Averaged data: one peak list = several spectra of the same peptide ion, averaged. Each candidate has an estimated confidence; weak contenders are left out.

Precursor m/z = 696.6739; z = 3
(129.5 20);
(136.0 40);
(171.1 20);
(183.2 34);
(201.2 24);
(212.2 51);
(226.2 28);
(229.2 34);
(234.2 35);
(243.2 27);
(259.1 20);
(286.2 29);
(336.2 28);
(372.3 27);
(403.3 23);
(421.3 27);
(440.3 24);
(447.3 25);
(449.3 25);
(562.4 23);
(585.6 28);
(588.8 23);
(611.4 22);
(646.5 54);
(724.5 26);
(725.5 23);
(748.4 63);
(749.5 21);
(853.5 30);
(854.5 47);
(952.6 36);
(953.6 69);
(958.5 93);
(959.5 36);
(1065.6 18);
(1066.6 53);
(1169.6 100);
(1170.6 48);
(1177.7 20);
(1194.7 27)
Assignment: IDGYIEEVPNPIWDYHK, probability 99%
Mods: none
Formula: C98H138N22O29
Calculated monoisotopic mass: 2087.0000 Da
Peak assignments: [(136.0, "immonium Y"), (201.2, "a2"), (229.2, "b2"), (286.2, "b3"), (421.3, "a4"), (447.3, "y3"), (449.3, "b4"), (562.4, "b5 or y4"), (585.6, "y9++"), (748.4, "y5"), (749.5, "y5 iso1"), (958.5, "y7"), (959.5, "y7 iso1"), (1169.6, "y9"), (1170.6, "y9 iso1")]

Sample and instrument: The sample was prepared from Zea mays. MS2 fragmentation method: HCD. Fragments were measured at unit resolution, so match them within 0.5 m/z.